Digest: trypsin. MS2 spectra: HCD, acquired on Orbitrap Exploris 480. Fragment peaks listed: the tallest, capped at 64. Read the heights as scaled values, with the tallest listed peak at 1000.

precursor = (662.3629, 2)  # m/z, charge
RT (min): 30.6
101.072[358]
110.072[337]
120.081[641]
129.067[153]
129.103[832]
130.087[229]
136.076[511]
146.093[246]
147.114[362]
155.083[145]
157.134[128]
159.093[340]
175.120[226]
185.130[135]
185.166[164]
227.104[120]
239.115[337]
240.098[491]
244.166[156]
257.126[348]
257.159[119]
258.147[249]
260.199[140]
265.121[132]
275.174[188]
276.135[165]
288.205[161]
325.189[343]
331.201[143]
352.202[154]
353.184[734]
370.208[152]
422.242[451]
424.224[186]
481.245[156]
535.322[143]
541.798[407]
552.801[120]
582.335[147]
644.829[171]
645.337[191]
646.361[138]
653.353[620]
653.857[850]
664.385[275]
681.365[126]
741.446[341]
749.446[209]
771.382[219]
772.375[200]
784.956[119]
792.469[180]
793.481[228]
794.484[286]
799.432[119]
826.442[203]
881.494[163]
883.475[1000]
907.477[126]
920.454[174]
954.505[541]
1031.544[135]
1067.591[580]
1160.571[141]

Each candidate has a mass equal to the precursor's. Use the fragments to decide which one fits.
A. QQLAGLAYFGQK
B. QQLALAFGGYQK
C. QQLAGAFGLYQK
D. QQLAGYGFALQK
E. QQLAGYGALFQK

(E)

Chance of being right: 99%
Fragment assignments: 883.48 = y8; 653.86 = parent-H2O²⁺ 13C; 129.10 = y1-H2O; 353.18 = b3-NH3; 120.08 = F immonium; 653.35 = parent-H2O²⁺; 1067.59 = y10; 954.51 = y9; 136.08 = Y immonium; 240.10 = b2-NH3; 422.24 = y3; 147.11 = y1; 101.07 = a1; 257.13 = b2; 239.12 = b2-H2O; 258.15 = y2-NH3; 130.09 = y1-NH3; 771.38 = b8-H2O; 826.44 = y7; 772.38 = b8-NH3; 275.17 = y2; 424.22 = b4-NH3; 276.14 = internal-FQ; 481.25 = b5-NH3; 352.20 = b3-H2O; 129.07 = internal-AG; 370.21 = b3; 535.32 = y4; 1160.57 = b11-NH3; 646.36 = y6-NH3; 185.13 = internal-LA; 1031.54 = b10-H2O; 157.13 = internal-LA-CO; 257.16 = y2-H2O